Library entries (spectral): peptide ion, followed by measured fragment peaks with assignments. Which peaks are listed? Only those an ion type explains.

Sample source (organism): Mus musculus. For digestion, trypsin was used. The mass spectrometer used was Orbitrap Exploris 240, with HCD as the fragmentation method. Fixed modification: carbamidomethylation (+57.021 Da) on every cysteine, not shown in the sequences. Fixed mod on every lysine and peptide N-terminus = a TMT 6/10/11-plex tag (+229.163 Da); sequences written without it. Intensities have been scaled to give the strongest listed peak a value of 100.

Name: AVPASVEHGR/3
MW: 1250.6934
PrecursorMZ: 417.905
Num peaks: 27
110.071 19 Imm-H
112.087 6 Imm-R-NH3
158.092 6 y1-NH3
175.119 22 y1
185.103 7 y3(2+)
230.170 9 tag ion
232.140 13 y2
240.619 7 y4-H2O(2+)
249.098 5 EH-H2O internal
267.109 5 EH internal
301.207 25 b1
352.173 7 y3-NH3
369.199 30 y3
372.280 11 a2
400.275 100 b2
480.231 8 y4-H2O
497.328 4 b3
498.241 36 y4
540.370 6 a4
568.365 26 b4
597.309 12 y5
627.402 5 a5
637.386 16 b5-H2O
655.397 23 b5
666.332 3 y6-H2O
684.342 25 y6
755.378 9 y7
Est. probability: 0.99

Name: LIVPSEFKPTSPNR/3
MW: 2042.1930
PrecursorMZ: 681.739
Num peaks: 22
120.081 11 Imm-F
158.092 9 y1-NH3
175.119 47 y1
230.170 100 tag ion
315.259 24 a1
343.254 54 b1
369.188 12 y3-NH3
386.214 9 y3
456.338 63 b2
555.406 64 b3
588.340 18 y8(2+)
654.321 11 y6-NH3
671.346 38 y6
676.066 11 parent-NH3(3+)
686.932 24 b8(2+)
736.392 8 y11-NH3(2+)
744.902 53 y11(2+)
794.437 20 y12(2+)
818.459 17 PSEFK internal
850.978 10 y13(2+)
868.533 11 b6
1488.799 41 y11
Est. probability: 0.99

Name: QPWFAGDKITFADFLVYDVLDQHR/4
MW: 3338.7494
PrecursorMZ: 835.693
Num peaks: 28
110.071 17 Imm-H
120.081 66 Imm-F
136.075 36 Imm-Y
159.091 6 Imm-W
175.118 15 y1
230.170 17 tag ion
334.139 5 FAD internal
358.228 34 b1
440.235 28 y3
555.263 18 y4
641.359 11 b3
668.347 25 y5
694.889 19 b8(2+)
751.431 15 b9(2+)
751.932 17 b9(2+) isotope
767.415 20 y6
788.425 11 b4
792.950 8 b10-H2O(2+)
801.954 20 b10(2+)
859.464 6 b5
882.441 30 y7
911.008 6 b12(2+)
968.520 100 b13(2+)
1031.512 6 b7
1042.056 27 b14(2+)
1045.504 52 y8
1098.600 11 b15(2+)
1144.569 19 y9
Est. probability: 0.99

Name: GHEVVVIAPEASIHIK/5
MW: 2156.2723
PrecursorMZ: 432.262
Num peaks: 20
110.071 53 Imm-H
199.108 12 PE-CO internal
227.103 12 PE internal
230.170 38 tag ion
277.150 38 b3(2+)
298.139 10 APE internal
313.713 24 y3(2+)
326.684 86 b4(2+)
375.227 16 y8(3+)
376.219 100 b5(2+)
376.275 100 y1
425.752 29 b6(2+)
449.289 17 y6(2+)
489.360 53 y2
553.293 20 b3
562.336 17 y8(2+)
626.418 40 y3
652.361 28 b4
751.430 25 b5
850.495 14 b6
Est. probability: 0.99

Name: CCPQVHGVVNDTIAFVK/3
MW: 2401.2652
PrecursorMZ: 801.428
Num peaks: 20
110.071 72 Imm-H
120.081 15 Imm-F
230.170 100 tag ion
376.275 69 y1
475.343 22 y2
506.238 36 b6(2+)
534.749 76 b7(2+)
550.231 30 b2
584.283 30 b8(2+)
622.412 32 y3
633.817 12 b9(2+)
693.449 46 y4
748.351 16 b11(2+)
775.342 46 b4
789.870 12 b12-H2O(2+)
806.533 16 y5
846.414 23 b13-H2O(2+)
874.411 57 b5
907.581 13 y6
1136.653 14 y8
Est. probability: 0.99